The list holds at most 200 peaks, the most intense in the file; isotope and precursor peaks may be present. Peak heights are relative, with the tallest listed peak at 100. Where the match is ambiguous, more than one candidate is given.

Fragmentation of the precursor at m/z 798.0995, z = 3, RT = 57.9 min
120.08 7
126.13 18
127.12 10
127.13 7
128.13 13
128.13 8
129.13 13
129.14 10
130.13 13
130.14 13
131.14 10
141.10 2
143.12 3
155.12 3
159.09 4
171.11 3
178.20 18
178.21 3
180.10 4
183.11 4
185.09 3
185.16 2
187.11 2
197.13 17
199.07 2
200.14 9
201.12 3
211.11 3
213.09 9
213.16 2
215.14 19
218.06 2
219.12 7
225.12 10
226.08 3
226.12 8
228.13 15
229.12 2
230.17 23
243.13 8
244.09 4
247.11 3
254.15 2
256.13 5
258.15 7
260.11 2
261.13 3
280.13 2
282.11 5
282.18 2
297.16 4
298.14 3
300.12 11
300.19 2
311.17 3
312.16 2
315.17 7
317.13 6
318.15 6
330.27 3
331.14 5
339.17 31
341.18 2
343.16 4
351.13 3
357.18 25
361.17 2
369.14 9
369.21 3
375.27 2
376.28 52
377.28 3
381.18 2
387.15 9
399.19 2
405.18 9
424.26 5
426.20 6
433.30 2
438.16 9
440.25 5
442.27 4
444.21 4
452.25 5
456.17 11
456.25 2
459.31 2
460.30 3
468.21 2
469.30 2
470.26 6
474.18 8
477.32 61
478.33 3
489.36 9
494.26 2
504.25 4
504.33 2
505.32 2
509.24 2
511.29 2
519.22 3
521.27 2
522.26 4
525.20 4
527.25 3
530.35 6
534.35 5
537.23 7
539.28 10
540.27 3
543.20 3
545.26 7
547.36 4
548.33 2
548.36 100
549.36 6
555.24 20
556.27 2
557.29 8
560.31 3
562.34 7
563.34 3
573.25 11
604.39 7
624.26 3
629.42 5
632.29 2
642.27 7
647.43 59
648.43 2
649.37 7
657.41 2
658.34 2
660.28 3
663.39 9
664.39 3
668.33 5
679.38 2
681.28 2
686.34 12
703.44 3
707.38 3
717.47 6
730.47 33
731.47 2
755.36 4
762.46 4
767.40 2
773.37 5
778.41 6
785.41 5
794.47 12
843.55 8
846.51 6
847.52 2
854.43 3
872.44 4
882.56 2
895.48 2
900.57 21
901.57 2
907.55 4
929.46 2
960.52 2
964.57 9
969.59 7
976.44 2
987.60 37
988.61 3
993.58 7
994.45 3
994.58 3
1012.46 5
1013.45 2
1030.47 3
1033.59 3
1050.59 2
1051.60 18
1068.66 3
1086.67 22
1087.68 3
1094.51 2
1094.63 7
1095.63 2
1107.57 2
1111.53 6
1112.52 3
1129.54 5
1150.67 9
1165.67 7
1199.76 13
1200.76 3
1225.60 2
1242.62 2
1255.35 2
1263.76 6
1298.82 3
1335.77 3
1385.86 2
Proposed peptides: {"EINLSPDSSSVIVSGLM(+15.99)VATK(+229.16)": "confident, 99%"}
Mods: oxidation on M17 and a TMT 6/10/11-plex tag on K21 | Chemical formula: C100[13C]4H179N24[15N]O36S | Theoretical neutral mass: 2391.2770 Da | Error: -0.1 ppm | Protein's organism: Mus musculus | Measured neutral mass: 2391.277 Da
Assigned peaks: [(376.28, "y1"), (477.32, "y2"), (548.36, "y3"), (647.43, "y4"), (794.47, "y5"), (907.55, "y6"), (964.57, "y7"), (1051.60, "y8"), (1150.67, "y9"), (1263.76, "y10"), (679.38, "y18+++"), (243.13, "b2"), (357.18, "b3"), (470.26, "b4"), (557.29, "b5"), (1030.47, "b10"), (1129.54, "b11"), (1242.62, "b12"), (459.31, "y2-H2O"), (460.30, "y2-NH3"), (530.35, "y3-H2O"), (629.42, "y4-H2O"), (730.47, "y5-CH4SO"), (843.55, "y6-CH4SO"), (900.57, "y7-CH4SO"), (987.60, "y8-CH4SO"), (1033.59, "y8-H2O"), (1086.67, "y9-CH4SO"), (1199.76, "y10-CH4SO"), (1298.82, "y11-CH4SO"), (1385.86, "y12-CH4SO"), (225.12, "b2-H2O"), (339.17, "b3-H2O"), (452.25, "b4-H2O"), (539.28, "b5-H2O"), (540.27, "b5-NH3"), (1012.46, "b10-H2O"), (1111.53, "b11-H2O"), (1225.60, "b12-NH3"), (215.14, "a2"), (442.27, "a4"), (143.12, "internal-GL-CO"), (171.11, "internal-GL"), (183.11, "internal-LS-H2O"), (185.09, "internal-SP"), (185.16, "internal-VI-CO"), (187.11, "internal-SV"), (200.14, "internal-IN-CO"), (201.12, "internal-LS"), (213.09, "internal-PD"), (213.16, "internal-VI"), (219.12, "internal-M(+15.99)V-CO"), (228.13, "internal-IN"), (247.11, "internal-M(+15.99)V"), (258.15, "internal-SGL"), (261.13, "internal-LM(+15.99)"), (282.11, "internal-SPD-H2O"), (282.18, "internal-SVI-H2O"), (297.16, "internal-NLS-H2O"), (300.12, "internal-SPD"), (300.19, "internal-SVI"), (315.17, "internal-NLS"), (318.15, "internal-GLM(+15.99)"), (361.17, "internal-SSSV"), (387.15, "internal-SPDS"), (405.18, "internal-SGLM(+15.99)"), (474.18, "internal-PDSSS"), (573.25, "internal-PDSSSV"), (230.17, "tag ion"), (126.13, "reporter ion"), (127.12, "reporter ion"), (127.13, "reporter ion"), (128.13, "reporter ion"), (128.13, "reporter ion"), (129.13, "reporter ion"), (129.14, "reporter ion"), (130.13, "reporter ion"), (130.14, "reporter ion"), (131.14, "reporter ion"), (377.28, "y1 13C"), (478.33, "y2 13C"), (549.36, "y3 13C"), (648.43, "y4 13C"), (731.47, "y5-CH4SO 13C"), (901.57, "y7-CH4SO 13C"), (988.61, "y8-CH4SO 13C"), (1087.68, "y9-CH4SO 13C"), (1112.52, "b11-H2O 13C"), (1200.76, "y10-CH4SO 13C")]

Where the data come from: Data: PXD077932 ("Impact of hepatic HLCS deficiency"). Sample: Mus musculus. Experimental condition: run type: fraction series; material: liver; genotype: Hlcs floxed; time: 24 h fasted; tmt mix: eGFP-injected control and iCre-injected Hlcs liver knockout; fraction: 2. The peptides result from digestion with trypsin. For these measurements the instrument was Orbitrap Fusion Lumos and fragmentation was done by HCD.